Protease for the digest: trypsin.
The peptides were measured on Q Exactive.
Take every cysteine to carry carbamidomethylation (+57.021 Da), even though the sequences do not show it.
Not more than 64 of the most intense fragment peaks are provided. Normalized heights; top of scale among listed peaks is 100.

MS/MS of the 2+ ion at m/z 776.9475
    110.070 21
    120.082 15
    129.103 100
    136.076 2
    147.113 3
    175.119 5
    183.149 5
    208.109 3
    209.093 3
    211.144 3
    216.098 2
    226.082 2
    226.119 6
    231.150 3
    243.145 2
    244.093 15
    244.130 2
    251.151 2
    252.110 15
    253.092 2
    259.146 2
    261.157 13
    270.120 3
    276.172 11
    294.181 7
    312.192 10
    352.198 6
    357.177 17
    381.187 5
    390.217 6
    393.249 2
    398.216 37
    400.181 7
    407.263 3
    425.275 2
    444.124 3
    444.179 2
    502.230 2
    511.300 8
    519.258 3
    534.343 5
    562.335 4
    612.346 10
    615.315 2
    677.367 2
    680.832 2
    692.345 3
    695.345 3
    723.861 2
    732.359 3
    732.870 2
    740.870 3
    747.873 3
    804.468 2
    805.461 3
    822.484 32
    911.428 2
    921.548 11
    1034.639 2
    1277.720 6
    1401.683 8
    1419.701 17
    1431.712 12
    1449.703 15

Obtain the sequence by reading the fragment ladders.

In neutral form, the 2+ precursor at m/z 776.9475 has a mass of 1551.880 Da.

The y-ion series, read from the C-terminus, with a start of 19.018 (water plus a proton):
y1 147.113: +128.095 = K
y2 261.157: +114.044 = N
y3 398.216: +137.059 = H
y4 511.300: +113.084 = L/I
y5 612.346: +101.046 = T
y7 822.484: +210.138 = a gap that fits L/I + P (order open)
y8 921.548: +99.064 = V
y9 1034.639: +113.091 = L/I
y11 1277.720: +243.081 = a gap that fits D + Q, or E + N, or G + W (order open)
Spacing between the final y ion and MH+: 275.17 = a gap that fits F + K (order open)

b series, read from the N-terminus, starting from a proton (1.007):
b2 276.172: +275.165 = a gap that fits F + K (order open)
b3 390.217: +114.045 = N
b4 519.258: +129.041 = E

These steps get as far as <275.165>NELV<210.138>TLHNK, leaving the gaps open. Any L could be I.

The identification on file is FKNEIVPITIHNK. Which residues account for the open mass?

275.165 Da is FK, whose residues add up to 275.163.
210.138 Da is PI, whose residues add up to 210.137.
The whole peptide comes to 1551.877 Da, against 1551.880 measured.

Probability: 0.99
Peak annotations:
129.10  y1-H2O
398.22  y3
822.48  y7
110.07  immonium H
357.18  internal NEI
120.08  immonium F
261.16  y2
921.55  y8
276.17  b2
312.19  internal PIT
612.35  y5
511.30  y4
294.18  internal PIT-H2O
390.22  b3
352.20  internal TIH
1277.72  y11
381.19  y3-NH3
562.34  internal PITIH
805.46  y7-NH3
519.26  b4
147.11  y1
425.28  internal PITI
1034.64  y9
502.23  b4-NH3
804.47  y7-H2O
615.32  b5-NH3
259.15  b2-NH3
244.13  y2-NH3
243.15  y2-H2O